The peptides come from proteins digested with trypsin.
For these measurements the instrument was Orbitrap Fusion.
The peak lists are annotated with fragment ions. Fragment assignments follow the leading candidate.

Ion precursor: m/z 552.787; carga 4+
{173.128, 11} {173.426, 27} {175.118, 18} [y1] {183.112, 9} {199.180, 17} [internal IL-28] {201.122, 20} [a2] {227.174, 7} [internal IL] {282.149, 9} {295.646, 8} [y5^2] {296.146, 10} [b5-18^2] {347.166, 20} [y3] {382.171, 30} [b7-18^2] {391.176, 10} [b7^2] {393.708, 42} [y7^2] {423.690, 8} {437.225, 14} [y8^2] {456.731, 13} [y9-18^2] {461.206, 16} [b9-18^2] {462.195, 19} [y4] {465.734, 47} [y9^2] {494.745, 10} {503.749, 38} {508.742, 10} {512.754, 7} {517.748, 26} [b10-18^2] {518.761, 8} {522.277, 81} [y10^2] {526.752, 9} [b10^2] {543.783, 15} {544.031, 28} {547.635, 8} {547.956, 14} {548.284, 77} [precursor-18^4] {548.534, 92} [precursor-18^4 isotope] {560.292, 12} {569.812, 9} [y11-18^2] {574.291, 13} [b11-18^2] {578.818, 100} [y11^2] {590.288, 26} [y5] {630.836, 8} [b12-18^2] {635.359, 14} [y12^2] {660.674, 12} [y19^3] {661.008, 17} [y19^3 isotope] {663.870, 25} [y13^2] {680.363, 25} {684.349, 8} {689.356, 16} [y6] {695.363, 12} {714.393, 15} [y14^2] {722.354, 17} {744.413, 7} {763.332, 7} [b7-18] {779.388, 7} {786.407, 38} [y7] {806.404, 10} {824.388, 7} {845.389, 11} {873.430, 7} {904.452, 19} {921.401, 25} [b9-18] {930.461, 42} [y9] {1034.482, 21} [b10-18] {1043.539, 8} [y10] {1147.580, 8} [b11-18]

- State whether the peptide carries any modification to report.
  No.

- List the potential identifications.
  EVKDHGDTGILLGSPVKDGDR
P(correct): 0.99